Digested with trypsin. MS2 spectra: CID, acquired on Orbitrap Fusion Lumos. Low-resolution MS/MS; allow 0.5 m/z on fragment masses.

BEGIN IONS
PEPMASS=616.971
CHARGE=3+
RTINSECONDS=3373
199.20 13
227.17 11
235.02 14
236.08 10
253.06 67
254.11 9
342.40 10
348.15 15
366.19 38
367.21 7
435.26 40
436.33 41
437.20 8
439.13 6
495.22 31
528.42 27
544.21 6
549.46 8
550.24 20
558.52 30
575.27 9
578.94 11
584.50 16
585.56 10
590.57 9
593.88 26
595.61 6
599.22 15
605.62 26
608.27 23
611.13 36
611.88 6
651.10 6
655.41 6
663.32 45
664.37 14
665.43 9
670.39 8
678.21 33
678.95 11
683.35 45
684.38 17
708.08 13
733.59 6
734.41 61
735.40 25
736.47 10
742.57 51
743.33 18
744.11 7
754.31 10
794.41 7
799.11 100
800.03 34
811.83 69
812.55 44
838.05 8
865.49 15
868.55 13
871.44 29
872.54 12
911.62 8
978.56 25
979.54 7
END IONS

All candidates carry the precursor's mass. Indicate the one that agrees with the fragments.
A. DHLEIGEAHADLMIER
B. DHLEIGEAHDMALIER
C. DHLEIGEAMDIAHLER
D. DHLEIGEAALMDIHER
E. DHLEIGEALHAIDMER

It's E: DHLEIGEALHAIDMER. Matched ions (b and y): 13 for A, 13 for B, 12 for C, 14 for D and 22 for E.

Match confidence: 99%
Peak identities: {"b2-18": 235.02, "b2": 253.06, "b3-18": 348.15, "b3": 366.19, "b3+i": 367.21, "y3": 435.26, "y7^2": 436.33, "b4": 495.22, "y9^2": 528.42, "b10-18^2": 549.46, "y4": 550.24, "b10^2": 558.52, "y15^3": 578.94, "b11^2": 593.88, "b5": 608.27, "parent-18^3": 611.13, "y5": 663.32, "y5+i": 664.37, "y12^2": 678.21, "b13^2": 708.08, "y13-18^2": 733.59, "y6": 734.41, "y6+i": 735.40, "y13^2": 742.57, "b7": 794.41, "y14^2": 799.11, "b15^2": 838.05, "b8": 865.49, "y7": 871.44, "y7+i": 872.54, "b9": 978.56, "b9+i": 979.54}